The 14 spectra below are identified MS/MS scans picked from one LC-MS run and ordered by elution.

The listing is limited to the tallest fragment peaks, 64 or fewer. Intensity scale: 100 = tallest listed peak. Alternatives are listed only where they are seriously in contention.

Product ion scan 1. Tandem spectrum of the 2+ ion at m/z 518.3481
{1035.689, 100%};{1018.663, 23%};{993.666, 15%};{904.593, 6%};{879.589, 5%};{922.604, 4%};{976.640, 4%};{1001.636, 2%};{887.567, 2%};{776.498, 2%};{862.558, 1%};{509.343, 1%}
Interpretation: RPRLPRKL
How sure: 90%
Modified residues: none
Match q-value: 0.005
Neutral mass: 1034.682 Da
Assigned peaks:
- precursor-H2O 2+, 509.343
- b6, 776.498
- y7-NH3, 862.558
- y7, 879.589
- b7-NH3, 887.567
- b7, 904.593
- precursor, 1035.689

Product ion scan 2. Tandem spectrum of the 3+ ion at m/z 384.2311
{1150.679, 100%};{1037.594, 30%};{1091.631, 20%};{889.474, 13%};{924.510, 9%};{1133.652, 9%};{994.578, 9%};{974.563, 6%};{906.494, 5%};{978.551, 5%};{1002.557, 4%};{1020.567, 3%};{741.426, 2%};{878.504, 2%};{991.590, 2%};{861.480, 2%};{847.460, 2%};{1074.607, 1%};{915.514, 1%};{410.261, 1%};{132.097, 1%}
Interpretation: RPRPERNIL
How sure: 90%
Modified residues: none
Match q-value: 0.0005
Neutral mass: 1149.671 Da
Assigned peaks:
- b3, 410.261
- y6, 741.426
- a7, 878.504
- b7-NH3, 889.474
- b7, 906.494
- y8, 994.578
- b8-NH3, 1002.557
- precursor, 1150.679

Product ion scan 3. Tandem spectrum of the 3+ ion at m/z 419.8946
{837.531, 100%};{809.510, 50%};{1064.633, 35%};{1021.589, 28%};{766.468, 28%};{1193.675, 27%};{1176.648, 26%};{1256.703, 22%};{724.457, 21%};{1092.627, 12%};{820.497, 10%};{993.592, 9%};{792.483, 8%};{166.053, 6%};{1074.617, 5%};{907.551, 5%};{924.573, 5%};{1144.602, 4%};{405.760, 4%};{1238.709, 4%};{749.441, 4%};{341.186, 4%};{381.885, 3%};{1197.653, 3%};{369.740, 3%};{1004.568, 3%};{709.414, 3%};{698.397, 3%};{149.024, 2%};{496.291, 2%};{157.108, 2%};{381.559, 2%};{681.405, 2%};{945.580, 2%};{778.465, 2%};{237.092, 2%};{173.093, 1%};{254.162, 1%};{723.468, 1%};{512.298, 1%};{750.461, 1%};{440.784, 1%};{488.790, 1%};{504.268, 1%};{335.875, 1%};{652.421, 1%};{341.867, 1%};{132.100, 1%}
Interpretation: RPIEGRVVNAM[Oxidation]
How sure: 90%
Modified residues: oxidation on M11
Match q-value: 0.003
Neutral mass: 1256.662 Da
Assigned peaks:
- y1, 166.053
- y2-CH4SO, 173.093
- y2, 237.092
- b2, 254.162
- b4, 496.291
- y7-CH4SO, 698.397
- b6, 709.414
- b8, 907.551
- a9, 993.592
- b9-NH3, 1004.568
- b9, 1021.589
- a10, 1064.633
- b10-H2O, 1074.617
- b10, 1092.627

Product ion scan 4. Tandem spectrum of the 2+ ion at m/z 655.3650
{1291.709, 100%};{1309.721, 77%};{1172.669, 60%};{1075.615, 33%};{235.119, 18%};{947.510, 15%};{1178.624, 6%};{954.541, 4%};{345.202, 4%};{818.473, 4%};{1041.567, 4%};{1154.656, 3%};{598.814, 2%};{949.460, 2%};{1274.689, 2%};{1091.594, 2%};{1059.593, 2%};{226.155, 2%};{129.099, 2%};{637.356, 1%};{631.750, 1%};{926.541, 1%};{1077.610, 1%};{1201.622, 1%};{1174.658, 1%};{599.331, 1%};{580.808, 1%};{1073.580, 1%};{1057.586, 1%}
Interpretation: HPKETTRQLSL
How sure: 99%
Modified residues: none
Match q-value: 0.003
Neutral mass: 1308.715 Da
Assigned peaks:
- int PK, 226.155
- b2, 235.119
- b3-H2O, 345.202
- b10-H2O 2+, 580.808
- y7, 818.473
- y8, 947.510
- b9-H2O, 1073.580
- y9, 1075.615
- b9, 1091.594
- y10-H2O, 1154.656
- y10, 1172.669
- b10, 1178.624
- precursor, 1309.721

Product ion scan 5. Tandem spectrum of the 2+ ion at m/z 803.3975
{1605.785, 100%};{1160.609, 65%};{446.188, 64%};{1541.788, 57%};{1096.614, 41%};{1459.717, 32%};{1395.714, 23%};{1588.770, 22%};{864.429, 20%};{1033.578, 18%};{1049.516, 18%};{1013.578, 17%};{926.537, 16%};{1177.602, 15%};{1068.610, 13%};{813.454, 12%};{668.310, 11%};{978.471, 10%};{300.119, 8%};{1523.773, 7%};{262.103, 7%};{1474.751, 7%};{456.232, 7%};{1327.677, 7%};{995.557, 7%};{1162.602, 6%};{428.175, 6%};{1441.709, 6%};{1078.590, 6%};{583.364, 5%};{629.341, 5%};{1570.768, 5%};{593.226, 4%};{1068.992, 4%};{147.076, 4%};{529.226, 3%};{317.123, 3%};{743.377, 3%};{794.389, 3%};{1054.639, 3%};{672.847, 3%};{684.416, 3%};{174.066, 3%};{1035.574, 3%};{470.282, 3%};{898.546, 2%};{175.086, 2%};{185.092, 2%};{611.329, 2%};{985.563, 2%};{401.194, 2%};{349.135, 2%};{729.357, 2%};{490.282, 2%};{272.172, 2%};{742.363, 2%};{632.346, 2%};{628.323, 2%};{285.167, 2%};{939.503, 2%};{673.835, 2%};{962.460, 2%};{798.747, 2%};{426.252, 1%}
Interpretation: RQGKITELSM[Oxidation]PSDQ
How sure: 99%
Modified residues: oxidation on M10
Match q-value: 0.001
Neutral mass: 1604.780 Da
Assigned peaks:
- y1, 147.076
- y2, 262.103
- b2, 285.167
- int PSD, 300.119
- y3, 349.135
- y4-H2O, 428.175
- y4, 446.188
- b4, 470.282
- y5-CH4SO, 529.226
- b5, 583.364
- y5, 593.226
- b11 2+, 629.341
- b12 2+, 672.847
- b6, 684.416
- precursor-H2O 2+, 794.389
- b7, 813.454
- a8, 898.546
- b8, 926.537
- b9-H2O, 995.557
- b9, 1013.578
- b10-CH4SO, 1096.614
- b10, 1160.609
- b12-NH3, 1327.677
- b13-CH4SO, 1395.714
- b13-H2O, 1441.709
- b13, 1459.717
- precursor, 1605.785

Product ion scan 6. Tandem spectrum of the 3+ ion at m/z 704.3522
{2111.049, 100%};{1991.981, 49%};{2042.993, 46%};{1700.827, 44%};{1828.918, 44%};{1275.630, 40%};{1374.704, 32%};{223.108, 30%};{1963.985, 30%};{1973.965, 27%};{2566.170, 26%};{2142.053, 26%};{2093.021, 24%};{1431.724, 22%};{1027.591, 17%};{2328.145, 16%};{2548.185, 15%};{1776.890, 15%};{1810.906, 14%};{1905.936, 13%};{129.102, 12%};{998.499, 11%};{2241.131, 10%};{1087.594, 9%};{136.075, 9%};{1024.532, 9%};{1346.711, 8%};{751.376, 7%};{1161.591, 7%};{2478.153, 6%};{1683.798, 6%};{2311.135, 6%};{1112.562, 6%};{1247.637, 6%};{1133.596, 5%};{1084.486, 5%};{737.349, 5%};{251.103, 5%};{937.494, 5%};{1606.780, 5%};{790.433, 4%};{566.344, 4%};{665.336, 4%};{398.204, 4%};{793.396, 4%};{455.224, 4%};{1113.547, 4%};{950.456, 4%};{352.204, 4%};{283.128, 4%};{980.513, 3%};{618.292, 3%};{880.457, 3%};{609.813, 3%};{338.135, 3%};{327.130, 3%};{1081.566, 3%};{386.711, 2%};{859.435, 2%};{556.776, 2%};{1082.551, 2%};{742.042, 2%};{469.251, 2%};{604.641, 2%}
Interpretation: RPGGVVHSFSHNVGPGDKYT
How sure: 99%
Modified residues: none
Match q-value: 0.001
Neutral mass: 2110.035 Da
Assigned peaks:
- imm(Y), 136.075
- y2, 283.128
- int GPGD, 327.130
- b7 2+, 352.204
- b8-H2O 2+, 386.711
- int PGDK, 398.204
- b9 2+, 469.251
- b6, 566.344
- y7, 737.349
- b8, 790.433
- b16 2+, 793.396
- b9, 937.494
- y9, 950.456
- b10, 1024.532
- a11, 1133.596
- b11, 1161.591
- a12, 1247.637
- b12, 1275.630
- a13, 1346.711
- b13, 1374.704
- b14, 1431.724
- b17-NH3, 1683.798
- b17, 1700.827
- b18-H2O, 1810.906
- b18, 1828.918
- a19, 1963.985
- b19-H2O, 1973.965
- b19, 1991.981
- precursor, 2111.049

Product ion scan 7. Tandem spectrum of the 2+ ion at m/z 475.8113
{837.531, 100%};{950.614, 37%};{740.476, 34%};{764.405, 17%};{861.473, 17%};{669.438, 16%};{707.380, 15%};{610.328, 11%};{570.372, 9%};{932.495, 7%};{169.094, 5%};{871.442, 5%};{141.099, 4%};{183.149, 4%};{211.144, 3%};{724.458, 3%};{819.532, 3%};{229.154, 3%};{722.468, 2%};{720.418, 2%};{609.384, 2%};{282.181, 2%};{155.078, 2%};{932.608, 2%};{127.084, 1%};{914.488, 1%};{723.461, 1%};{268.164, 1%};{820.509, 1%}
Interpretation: LPAVGRKPL
How sure: 99%
Modified residues: none
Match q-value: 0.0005
Neutral mass: 949.608 Da
Assigned peaks:
- a2, 183.149
- b2, 211.144
- y2, 229.154
- int PAV, 268.164
- b3, 282.181
- y5, 570.372
- int PAVGRK, 609.384
- y6, 669.438
- b7, 722.468
- y7, 740.476
- y8-NH3, 820.509
- y8, 837.531
- precursor, 950.614

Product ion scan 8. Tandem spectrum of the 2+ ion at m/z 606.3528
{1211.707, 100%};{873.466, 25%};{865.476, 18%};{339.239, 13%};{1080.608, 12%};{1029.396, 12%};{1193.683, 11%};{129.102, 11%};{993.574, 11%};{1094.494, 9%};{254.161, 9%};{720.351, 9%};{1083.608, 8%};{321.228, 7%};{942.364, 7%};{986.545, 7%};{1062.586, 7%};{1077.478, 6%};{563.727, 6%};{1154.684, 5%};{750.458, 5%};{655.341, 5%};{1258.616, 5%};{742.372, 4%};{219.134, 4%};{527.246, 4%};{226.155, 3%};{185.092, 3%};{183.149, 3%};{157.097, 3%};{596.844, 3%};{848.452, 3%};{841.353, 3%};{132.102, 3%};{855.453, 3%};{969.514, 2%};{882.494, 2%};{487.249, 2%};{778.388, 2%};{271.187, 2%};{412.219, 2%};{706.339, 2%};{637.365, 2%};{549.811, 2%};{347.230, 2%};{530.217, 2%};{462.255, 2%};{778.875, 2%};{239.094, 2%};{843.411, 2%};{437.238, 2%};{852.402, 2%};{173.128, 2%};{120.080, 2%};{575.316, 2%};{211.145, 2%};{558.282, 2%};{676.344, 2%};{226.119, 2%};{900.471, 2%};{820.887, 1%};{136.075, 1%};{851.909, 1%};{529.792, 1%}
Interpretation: KPIPSNIDKSL
How sure: 99%
Modified residues: none
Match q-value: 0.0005
Neutral mass: 1210.691 Da
Assigned peaks:
- y1, 132.102
- y2, 219.134
- b2, 226.155
- b3-H2O, 321.228
- b3, 339.239
- y3, 347.230
- int IPSN, 412.219
- y8 2+, 437.238
- y4, 462.255
- int PSNID, 527.246
- b6, 637.365
- int PSNIDK, 655.341
- b7, 750.458
- b8-NH3, 848.452
- y8-H2O, 855.453
- b8, 865.476
- y8, 873.466
- y9-NH3, 969.514
- y9, 986.545
- b9, 993.574
- b10-H2O, 1062.586
- b10, 1080.608
- y10, 1083.608
- precursor, 1211.707

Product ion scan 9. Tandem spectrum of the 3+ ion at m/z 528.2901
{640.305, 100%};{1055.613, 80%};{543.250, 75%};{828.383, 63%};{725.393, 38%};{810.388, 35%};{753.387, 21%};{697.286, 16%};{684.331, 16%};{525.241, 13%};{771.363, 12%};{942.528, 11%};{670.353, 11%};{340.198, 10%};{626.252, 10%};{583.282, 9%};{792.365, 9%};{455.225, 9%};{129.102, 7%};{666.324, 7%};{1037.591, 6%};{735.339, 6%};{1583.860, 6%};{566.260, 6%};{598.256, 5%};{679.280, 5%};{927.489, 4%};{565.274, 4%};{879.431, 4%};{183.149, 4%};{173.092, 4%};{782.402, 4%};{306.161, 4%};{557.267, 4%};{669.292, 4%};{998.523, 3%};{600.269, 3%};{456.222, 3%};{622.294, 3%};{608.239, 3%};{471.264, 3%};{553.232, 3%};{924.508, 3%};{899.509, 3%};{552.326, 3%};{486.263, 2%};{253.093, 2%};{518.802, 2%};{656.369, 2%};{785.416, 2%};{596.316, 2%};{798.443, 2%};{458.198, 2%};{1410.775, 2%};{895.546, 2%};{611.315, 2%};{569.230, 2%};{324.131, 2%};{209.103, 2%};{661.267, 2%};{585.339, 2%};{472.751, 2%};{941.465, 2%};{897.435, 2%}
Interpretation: GREDVLKEAVANKGP
How sure: 90%
Modified residues: none
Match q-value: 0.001
Neutral mass: 1581.848 Da
Assigned peaks:
- y2, 173.092
- b4, 458.198
- y5, 486.263
- b5, 557.267
- y6, 585.339
- y7, 656.369
- b6, 670.353
- b14-H2O 2+, 725.393
- y8, 785.416
- b7, 798.443
- b8, 927.489
- b9, 998.523
- b13, 1410.775

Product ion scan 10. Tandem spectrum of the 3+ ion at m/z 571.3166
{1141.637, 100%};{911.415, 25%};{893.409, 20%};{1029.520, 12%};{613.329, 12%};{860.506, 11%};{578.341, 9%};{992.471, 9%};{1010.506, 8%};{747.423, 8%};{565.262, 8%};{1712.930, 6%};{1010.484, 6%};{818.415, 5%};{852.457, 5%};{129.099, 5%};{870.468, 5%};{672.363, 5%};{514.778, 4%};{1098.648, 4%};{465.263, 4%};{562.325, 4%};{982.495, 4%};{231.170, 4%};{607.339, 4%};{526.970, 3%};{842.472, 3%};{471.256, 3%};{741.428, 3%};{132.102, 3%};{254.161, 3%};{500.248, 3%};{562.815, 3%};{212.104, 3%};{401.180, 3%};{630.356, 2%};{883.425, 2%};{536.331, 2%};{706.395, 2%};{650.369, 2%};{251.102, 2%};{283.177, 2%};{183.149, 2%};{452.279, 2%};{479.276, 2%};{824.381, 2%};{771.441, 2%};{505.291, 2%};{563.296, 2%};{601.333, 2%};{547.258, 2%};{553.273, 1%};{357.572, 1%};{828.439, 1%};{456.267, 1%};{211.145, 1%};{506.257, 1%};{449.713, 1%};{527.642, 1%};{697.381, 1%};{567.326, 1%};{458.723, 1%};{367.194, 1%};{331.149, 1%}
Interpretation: REDVLKEAVANKGPVS
How sure: 90%
Modified residues: none
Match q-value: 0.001
Neutral mass: 1710.928 Da
Assigned peaks:
- b3, 401.180
- b8 2+, 471.256
- b4, 500.248
- y6, 601.333
- b5, 613.329
- y7, 672.363
- b13-NH3 2+, 697.381
- b6, 741.428
- y8, 771.441
- y9, 842.472
- b7-H2O, 852.457
- b7, 870.468

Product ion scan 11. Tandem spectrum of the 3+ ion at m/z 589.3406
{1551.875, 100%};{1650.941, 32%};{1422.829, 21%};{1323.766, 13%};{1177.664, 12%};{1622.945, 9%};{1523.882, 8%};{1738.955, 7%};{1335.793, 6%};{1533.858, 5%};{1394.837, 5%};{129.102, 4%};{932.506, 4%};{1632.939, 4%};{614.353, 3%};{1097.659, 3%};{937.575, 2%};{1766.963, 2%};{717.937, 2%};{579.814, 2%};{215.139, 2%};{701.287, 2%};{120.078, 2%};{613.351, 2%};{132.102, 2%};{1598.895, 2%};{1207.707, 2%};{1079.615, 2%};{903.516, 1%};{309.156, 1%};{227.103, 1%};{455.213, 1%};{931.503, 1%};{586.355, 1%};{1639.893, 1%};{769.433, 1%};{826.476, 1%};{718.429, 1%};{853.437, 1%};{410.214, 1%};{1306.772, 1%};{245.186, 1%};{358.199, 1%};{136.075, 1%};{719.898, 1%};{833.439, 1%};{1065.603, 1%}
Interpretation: SEKKLLERLPEVEVP
How sure: 90%
Modified residues: none
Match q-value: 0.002
Neutral mass: 1765.000 Da
Assigned peaks:
- y2, 215.139
- int PE, 227.103
- int PEVE, 455.213
- b5, 586.355
- b9, 1097.659
- b11, 1323.766
- a12, 1394.837
- b12, 1422.829
- a13, 1523.882
- b13-H2O, 1533.858
- b13, 1551.875
- a14, 1622.945
- b14-H2O, 1632.939
- b14, 1650.941

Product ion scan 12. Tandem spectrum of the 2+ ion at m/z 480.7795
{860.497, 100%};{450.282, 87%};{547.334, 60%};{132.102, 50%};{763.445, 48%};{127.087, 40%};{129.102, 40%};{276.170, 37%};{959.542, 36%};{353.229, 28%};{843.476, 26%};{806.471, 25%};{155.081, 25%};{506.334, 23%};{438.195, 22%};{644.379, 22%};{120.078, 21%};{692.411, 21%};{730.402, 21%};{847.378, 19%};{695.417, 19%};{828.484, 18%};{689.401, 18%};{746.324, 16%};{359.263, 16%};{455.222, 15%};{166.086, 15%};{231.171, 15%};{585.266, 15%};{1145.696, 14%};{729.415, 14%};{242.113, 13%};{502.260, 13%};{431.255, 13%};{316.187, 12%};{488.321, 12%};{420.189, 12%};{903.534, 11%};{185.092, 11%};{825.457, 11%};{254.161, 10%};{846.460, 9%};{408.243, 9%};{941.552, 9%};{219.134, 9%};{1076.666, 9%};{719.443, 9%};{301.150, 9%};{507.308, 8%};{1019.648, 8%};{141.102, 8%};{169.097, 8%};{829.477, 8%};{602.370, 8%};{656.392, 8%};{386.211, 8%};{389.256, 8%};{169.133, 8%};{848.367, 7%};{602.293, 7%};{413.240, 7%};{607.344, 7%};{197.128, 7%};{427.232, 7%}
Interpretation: GPSNVFKIV
How sure: 99%
Modified residues: none
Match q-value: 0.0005
Neutral mass: 959.544 Da
Assigned peaks:
- imm(F), 120.078
- a2, 127.087
- b2, 155.081
- y2, 231.171
- b3, 242.113
- int SNV, 301.150
- y3, 359.263
- int FKI, 389.256
- b8-H2O 2+, 413.240
- a5, 427.232
- b5-NH3, 438.195
- b5, 455.222
- y4-H2O, 488.321
- y4, 506.334
- b6-NH3, 585.266
- b6, 602.293
- y6, 719.443
- b7, 730.402
- y7, 806.471
- b8-H2O, 825.457
- b8, 843.476
- y8, 903.534

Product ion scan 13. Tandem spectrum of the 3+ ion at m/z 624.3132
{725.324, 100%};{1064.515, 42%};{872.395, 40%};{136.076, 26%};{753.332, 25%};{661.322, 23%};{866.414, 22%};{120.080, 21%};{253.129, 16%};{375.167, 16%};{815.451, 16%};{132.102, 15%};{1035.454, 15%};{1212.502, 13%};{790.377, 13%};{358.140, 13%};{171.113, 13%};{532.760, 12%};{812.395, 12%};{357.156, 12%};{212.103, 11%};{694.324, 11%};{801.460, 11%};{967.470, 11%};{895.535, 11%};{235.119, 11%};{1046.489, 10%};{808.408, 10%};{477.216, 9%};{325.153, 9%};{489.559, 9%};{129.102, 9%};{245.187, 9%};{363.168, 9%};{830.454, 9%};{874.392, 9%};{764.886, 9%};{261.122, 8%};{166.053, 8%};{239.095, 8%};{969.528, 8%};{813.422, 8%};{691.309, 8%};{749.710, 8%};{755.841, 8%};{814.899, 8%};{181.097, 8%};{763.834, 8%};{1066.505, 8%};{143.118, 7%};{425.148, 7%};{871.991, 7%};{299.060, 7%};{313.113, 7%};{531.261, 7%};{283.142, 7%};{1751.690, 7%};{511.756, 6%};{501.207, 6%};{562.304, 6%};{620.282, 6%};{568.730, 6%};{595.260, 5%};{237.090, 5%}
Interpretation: VAVM[Oxidation]NYLPTLEFSHPH
How sure: 99%
Modified residues: oxidation on M4
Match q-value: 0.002
Neutral mass: 1869.918 Da
Assigned peaks:
- imm(F), 120.080
- imm(Y), 136.076
- a2, 143.118
- b2, 171.113
- y2-H2O, 235.119
- y2, 253.129
- int M[Oxidation]NY, 425.148
- y4, 477.216
- int EFSH, 501.207
- b5, 531.261
- y9 2+, 532.760
- b6, 694.324
- y6, 753.332
- b7-NH3, 790.377
- y7, 866.414
- y8, 967.470
- y9, 1064.515

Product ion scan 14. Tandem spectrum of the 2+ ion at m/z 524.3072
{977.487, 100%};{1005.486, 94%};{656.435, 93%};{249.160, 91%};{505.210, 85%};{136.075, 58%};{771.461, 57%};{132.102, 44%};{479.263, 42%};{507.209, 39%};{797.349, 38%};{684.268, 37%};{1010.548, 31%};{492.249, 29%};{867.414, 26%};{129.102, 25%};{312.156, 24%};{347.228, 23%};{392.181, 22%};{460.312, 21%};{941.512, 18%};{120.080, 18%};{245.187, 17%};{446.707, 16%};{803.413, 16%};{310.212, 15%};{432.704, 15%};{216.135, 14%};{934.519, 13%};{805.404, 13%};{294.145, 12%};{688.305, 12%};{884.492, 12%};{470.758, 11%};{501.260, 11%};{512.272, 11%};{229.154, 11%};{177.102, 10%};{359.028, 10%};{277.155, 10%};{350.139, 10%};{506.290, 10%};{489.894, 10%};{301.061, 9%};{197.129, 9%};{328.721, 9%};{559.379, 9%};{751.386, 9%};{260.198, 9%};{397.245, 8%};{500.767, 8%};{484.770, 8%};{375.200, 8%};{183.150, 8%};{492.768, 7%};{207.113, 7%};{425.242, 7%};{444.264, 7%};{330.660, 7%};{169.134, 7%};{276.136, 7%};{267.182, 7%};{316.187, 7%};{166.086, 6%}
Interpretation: LYDPVISKL
How sure: 99%
Modified residues: none
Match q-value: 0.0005
Neutral mass: 1046.600 Da
Assigned peaks:
- y1, 132.102
- imm(Y), 136.075
- a2, 249.160
- y2, 260.198
- b2, 277.155
- int PVI, 310.212
- int DPV, 312.156
- y6 2+, 328.721
- y3, 347.228
- b3, 392.181
- int PVIS, 397.245
- int DPVI, 425.242
- y4, 460.312
- y5, 559.379
- y6, 656.435
- y7, 771.461
- y8, 934.519

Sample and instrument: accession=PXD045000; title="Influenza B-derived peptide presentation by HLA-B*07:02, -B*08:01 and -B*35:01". The origin of the sample is Homo sapiens. Sample conditions: strain: C1R.B*07:02; material: B-lymphoblastoid cells; genotype: transfected with HLA-B*07:02; treatment: uninfected; extract: HLA class I peptides immunopurified with W6/32 antibody; fraction: pool 3. Sample preparation did not include digestion with a protease. The data come from Q Exactive.